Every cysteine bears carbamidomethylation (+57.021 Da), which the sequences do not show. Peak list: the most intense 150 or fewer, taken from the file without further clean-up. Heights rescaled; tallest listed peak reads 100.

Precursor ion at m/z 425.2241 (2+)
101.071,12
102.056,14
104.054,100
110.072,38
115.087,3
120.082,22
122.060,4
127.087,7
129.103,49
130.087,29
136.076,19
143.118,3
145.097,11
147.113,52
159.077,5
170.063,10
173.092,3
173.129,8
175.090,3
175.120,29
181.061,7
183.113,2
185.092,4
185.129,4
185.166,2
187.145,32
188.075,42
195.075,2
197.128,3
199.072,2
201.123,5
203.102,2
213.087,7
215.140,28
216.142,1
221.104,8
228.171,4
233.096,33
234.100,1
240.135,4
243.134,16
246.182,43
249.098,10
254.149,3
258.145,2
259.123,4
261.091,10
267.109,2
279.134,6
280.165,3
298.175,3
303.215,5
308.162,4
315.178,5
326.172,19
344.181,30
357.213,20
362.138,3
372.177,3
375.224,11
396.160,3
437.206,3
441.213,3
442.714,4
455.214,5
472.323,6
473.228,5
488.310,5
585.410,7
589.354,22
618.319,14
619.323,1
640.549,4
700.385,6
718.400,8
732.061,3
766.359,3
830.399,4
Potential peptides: {"METLEVK": "high"}
Precursor error: +2.7 ppm | Protein: Segregation and condensation protein A (scpA, A0A0B7GYH5) | Location: 1-7 | Precursor neutral mass: 848.434 Da | Order taken from the database: none
Marked peaks: 104.05 -> imm. M, 147.11 -> y1, 129.10 -> y1-H2O, 246.18 -> y2, 233.10 -> a2, 344.18 -> internal ETL, 130.09 -> y1-NH3, 589.35 -> y5, 357.21 -> y3-H2O, 326.17 -> internal ETL-H2O, 102.06 -> imm. E, 375.22 -> y3, 261.09 -> b2, 718.40 -> y6, 700.39 -> y6-H2O, 488.31 -> y4, 473.23 -> internal ETLE, 228.17 -> y2-H2O, 362.14 -> b3, 234.10 -> a2 13C

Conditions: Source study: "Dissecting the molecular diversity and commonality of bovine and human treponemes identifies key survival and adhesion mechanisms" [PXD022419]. The proteins had been digested by trypsin. The mass spectrometer used for acquisition was Q Exactive.